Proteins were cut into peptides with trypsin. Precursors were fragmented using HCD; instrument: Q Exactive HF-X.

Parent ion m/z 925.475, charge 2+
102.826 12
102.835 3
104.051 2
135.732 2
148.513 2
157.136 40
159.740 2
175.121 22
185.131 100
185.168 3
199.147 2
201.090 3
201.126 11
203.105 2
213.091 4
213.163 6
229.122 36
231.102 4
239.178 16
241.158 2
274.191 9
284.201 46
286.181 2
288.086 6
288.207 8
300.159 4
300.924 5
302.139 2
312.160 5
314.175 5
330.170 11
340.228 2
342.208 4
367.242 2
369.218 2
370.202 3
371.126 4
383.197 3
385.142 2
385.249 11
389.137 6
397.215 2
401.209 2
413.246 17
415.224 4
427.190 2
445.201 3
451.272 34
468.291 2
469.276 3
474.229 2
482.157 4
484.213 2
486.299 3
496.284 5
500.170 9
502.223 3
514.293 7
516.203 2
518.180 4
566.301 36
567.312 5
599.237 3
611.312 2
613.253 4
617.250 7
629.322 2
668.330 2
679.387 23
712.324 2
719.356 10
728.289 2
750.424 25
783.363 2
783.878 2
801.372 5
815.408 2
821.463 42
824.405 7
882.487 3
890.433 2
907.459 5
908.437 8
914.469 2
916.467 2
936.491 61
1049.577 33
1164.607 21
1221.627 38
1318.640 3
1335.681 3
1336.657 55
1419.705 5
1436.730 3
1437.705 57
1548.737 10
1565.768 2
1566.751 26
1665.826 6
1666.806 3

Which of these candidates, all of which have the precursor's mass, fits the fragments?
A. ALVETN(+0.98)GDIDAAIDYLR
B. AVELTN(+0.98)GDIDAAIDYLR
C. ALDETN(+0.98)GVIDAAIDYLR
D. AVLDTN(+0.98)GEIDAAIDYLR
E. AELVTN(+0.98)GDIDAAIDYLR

A. Number of matched b and y ions: 24 for A, 20 for B, 13 for C, 13 for D and 21 for E.

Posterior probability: 0.99
Peak assignments:
* 175.121 = y1
* 288.207 = y2
* 451.272 = y3
* 566.301 = y4
* 679.387 = y5
* 750.424 = y6
* 821.463 = y7
* 936.491 = y8
* 1049.577 = y9
* 1164.607 = y10
* 1221.627 = y11
* 611.312 = y11(2+)
* 1336.657 = y12
* 1437.705 = y13
* 719.356 = y13(2+)
* 1566.751 = y14
* 783.878 = y14(2+)
* 1665.826 = y15
* 185.131 = b2
* 284.201 = b3
* 413.246 = b4
* 514.293 = b5
* 629.322 = b6
* 801.372 = b8
* 1318.640 = y12-H2O
* 1419.705 = y13-H2O
* 1548.737 = y14-H2O
* 824.405 = y15-H2O(2+)
* 496.284 = b5-H2O
* 668.330 = b7-H2O
* 783.363 = b8-H2O
* 157.136 = a2
* 385.249 = a4
* 486.299 = a5
* 916.467 = precursor-H2O(2+)
* 185.168 = int(LV-CO)
* 201.126 = int(VE-CO)
* 203.105 = int(ET-CO)
* 213.091 = int(ET-H2O)
* 213.163 = int(LV)
* 229.122 = int(VE)
* 231.102 = int(ET)
* 288.086 = int(N(+0.98)GD)
* 300.159 = int(IDA)
* 312.160 = int(VET-H2O)
* 330.170 = int(VET)
* 342.208 = int(LVE)
* 389.137 = int(TN(+0.98)GD)
* 445.201 = int(VETN(+0.98))